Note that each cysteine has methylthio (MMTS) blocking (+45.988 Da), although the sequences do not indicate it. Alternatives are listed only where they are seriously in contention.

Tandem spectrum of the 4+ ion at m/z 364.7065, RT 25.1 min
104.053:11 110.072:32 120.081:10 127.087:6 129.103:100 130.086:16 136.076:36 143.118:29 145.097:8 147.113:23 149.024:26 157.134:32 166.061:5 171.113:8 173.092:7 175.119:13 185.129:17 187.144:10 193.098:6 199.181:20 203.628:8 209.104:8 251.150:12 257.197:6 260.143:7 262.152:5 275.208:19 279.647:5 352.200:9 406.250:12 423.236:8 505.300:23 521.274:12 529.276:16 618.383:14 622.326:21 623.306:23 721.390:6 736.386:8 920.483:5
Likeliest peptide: IATLHAQVTDMKK (confidence 0.99)
PTMs: none; Elemental formula: C63H110N18O19S; Calculated mass: 1454.7915 Da; Matched intensity: 55%; Bond coverage: 9 of 12; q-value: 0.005; Organism: Mus musculus; Cleavage: one end was not made by the enzyme
Fragment assignments: 104.053 = imm(M) | 110.072 = imm(H) | 129.103 = y1-H2O+ | 130.086 = y1-NH3+ | 147.113 = y1+ | 157.134 = a2+ | 185.129 = b2+ | 203.628 = y3++ | 257.197 = y2-H2O+ | 275.208 = y2+ | 352.200 = internal TLH | 406.250 = y3+ | 423.236 = internal ATLH | 521.274 = y4+ | 529.276 = y9++ | 622.326 = y5+ | 721.390 = y6+ | 920.483 = y8+

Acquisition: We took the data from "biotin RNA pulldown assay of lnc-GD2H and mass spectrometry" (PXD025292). Sample: Mus musculus. Conditions of this sample: strain: C2C12; material: myoblast cell protein extract; treatment: biotinylated lnc-GD2H RNA pulldown; extract: streptavidin RNA pulldown, excised gel band. Digestion: trypsin. Instrument | Q Exactive.